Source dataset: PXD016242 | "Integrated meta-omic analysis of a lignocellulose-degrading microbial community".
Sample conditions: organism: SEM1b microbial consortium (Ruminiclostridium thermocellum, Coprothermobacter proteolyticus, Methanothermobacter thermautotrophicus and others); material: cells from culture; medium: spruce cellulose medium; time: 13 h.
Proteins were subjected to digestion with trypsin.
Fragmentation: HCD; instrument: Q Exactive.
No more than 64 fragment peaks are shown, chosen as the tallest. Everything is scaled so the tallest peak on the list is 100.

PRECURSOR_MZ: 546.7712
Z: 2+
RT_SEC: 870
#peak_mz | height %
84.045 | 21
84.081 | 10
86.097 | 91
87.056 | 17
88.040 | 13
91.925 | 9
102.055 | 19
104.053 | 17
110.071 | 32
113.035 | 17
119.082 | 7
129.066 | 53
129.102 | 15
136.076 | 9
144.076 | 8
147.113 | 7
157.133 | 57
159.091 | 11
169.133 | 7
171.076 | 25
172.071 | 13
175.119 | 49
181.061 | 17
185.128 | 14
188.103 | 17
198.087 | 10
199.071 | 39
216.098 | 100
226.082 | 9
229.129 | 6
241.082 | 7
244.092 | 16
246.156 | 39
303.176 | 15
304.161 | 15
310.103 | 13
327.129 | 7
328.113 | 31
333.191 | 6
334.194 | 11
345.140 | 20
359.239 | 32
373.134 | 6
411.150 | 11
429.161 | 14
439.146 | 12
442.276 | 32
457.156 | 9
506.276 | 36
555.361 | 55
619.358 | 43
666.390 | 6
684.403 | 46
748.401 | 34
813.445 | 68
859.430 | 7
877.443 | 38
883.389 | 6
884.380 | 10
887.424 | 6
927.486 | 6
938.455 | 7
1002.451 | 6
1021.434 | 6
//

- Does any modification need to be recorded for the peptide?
  Modified: yes (oxidation on M6).

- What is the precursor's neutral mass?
  Subtract 1.00728 from the m/z and multiply the result by 2: 1091.528 Da.

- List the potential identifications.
  TNEELM[+15.9949]IAR - confident, 99%

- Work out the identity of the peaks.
  b2 at 216.098, imm(L/I) at 86.097, y7-CH4SO at 813.445, int IA-CO at 157.133, y5-CH4SO at 555.361, y1 at 175.119, y6-CH4SO at 684.403, y5 at 619.358, b2-NH3 at 199.071, y2 at 246.156, y7 at 877.443, y4 at 506.276, y6 at 748.401, y3 at 359.239, y4-CH4SO at 442.276, b3-NH3 at 328.113, imm(E-H2O) at 84.045, b3 at 345.140, imm(E) at 102.055, imm(M) at 104.053, imm(N) at 87.056, a2 at 188.103, int NE at 244.092, int IA at 185.128, b2-H2O at 198.087, b4-NH3 at 457.156, int NE-H2O at 226.082, y7-H2O at 859.430, b3-H2O at 327.129, int NEE at 373.134, y2-NH3 at 229.129, y8-CH4SO at 927.486